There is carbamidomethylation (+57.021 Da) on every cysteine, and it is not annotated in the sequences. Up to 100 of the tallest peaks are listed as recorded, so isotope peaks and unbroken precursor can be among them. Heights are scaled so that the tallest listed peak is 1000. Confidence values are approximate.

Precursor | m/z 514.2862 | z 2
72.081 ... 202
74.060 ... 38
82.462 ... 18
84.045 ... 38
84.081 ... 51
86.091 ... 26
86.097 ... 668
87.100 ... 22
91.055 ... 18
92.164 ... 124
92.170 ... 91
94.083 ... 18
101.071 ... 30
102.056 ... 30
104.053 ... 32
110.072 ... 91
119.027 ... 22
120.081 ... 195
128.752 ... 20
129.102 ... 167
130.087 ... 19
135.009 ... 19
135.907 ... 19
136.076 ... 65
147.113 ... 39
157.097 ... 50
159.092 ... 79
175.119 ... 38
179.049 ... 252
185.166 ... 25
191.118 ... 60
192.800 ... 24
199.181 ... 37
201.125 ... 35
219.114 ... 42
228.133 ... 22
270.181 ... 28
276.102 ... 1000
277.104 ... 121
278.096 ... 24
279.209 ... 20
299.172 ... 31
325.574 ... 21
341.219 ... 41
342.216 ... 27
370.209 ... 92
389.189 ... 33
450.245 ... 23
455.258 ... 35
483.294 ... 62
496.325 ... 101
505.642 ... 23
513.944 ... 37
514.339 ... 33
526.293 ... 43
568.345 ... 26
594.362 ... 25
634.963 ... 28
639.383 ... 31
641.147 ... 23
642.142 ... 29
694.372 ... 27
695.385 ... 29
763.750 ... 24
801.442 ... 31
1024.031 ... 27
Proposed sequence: GVLGGALAIPC (99%)
Modified residues: only the fixed ones | Theoretical neutral mass: 1026.5532 Da | Precursor mass error: +4.5 ppm | Share of listed intensity explained: 56% | Bond coverage: 7 of 10 | From protein: Brevican core protein (Bcan, Q61361) | Organism: Mus musculus | Neutral mass: 1026.558 Da
Labelled peaks: y1 (179.049), y2 (276.102), y3 (389.189), b2 (157.097), b3 (270.181), b6 (455.258), b7 (568.345), b8 (639.383), a2 (129.102), LGG internal (228.133), LGGA internal (299.172), V immonium (72.081), L/I immonium (86.097), L/I immonium isotope (87.100), y2 isotope (277.104)

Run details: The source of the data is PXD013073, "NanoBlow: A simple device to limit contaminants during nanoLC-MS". Sample source (organism): Mus musculus. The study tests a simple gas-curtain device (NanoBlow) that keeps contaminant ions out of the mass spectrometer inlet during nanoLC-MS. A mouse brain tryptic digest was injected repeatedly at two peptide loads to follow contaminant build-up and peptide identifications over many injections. Sample details: material: brain tryptic digest; dose: 100 ng peptide injected. Digestion was done with trypsin. Setup: Q Exactive, HCD.